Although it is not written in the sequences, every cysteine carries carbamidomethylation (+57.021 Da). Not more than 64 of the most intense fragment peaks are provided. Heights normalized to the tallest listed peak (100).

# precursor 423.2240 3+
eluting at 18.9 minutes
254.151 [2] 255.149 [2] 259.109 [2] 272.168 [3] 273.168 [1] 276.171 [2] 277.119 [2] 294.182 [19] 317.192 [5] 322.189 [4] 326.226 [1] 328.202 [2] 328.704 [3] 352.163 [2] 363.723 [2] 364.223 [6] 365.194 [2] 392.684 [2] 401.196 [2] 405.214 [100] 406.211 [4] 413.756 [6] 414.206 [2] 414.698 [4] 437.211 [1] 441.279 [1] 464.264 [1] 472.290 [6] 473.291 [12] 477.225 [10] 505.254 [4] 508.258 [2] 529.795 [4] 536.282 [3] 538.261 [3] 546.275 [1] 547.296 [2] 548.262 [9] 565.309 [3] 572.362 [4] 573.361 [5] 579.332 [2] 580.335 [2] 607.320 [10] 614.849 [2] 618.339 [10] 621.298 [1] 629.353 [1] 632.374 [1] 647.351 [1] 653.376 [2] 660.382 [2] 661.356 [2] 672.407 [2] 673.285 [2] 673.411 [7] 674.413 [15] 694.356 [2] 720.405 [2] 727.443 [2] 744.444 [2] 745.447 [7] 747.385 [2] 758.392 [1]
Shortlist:
1) VHDIAALACAAR (90%)
Mods: only the fixed ones | Calculated mass: 1266.6503 Da | Precursor error: -0.1 ppm | Measured neutral mass: 1266.650 Da | Residues whose order the peaks leave open: V1-D3, I4-A5, A10-R12
Matched peaks:
254.151 [2][?] 255.149 [2][?] 259.109 [2][?] 272.168 [3][?] 273.168 [1][?] 276.171 [2][?] 277.119 [2][?] 294.182 [19][?] 317.192 [5][y(3)] 322.189 [4][?] 326.226 [1][?] 328.202 [2][?] 328.704 [3][?] 352.163 [2][b(3)] 363.723 [2][?] 364.223 [6][?] 365.194 [2][?] 392.684 [2][?] 401.196 [2][?] 405.214 [100][?] 406.211 [4][?] 413.756 [6][?] 414.206 [2][?] 414.698 [4][?] 437.211 [1][?] 441.279 [1][?] 464.264 [1][?] 472.290 [6][?] 473.291 [12][?] 477.225 [10][y(4)] 505.254 [4][?] 508.258 [2][?] 529.795 [4][?] 536.282 [3][b(5)] 538.261 [3][?] 546.275 [1][?] 547.296 [2][?] 548.262 [9][y(5)] 565.309 [3][?] 572.362 [4][?] 573.361 [5][?] 579.332 [2][?] 580.335 [2][?] 607.320 [10][b(6)] 614.849 [2][?] 618.339 [10][?] 621.298 [1][?] 629.353 [1][?] 632.374 [1][?] 647.351 [1][?] 653.376 [2][?] 660.382 [2][?] 661.356 [2][?] 672.407 [2][?] 673.285 [2][?] 673.411 [7][?] 674.413 [15][?] 694.356 [2][?] 720.405 [2][b(7)] 727.443 [2][?] 744.444 [2][?] 745.447 [7][?] 747.385 [2][?] 758.392 [1][?]

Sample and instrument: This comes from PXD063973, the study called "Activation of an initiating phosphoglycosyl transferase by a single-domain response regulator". The sample was taken from Myxococcus xanthus DK 1622. The sample: strain: DK1622 background; material: cells. The proteins had been digested by trypsin. Run on Orbitrap Exploris 480, fragmented with HCD.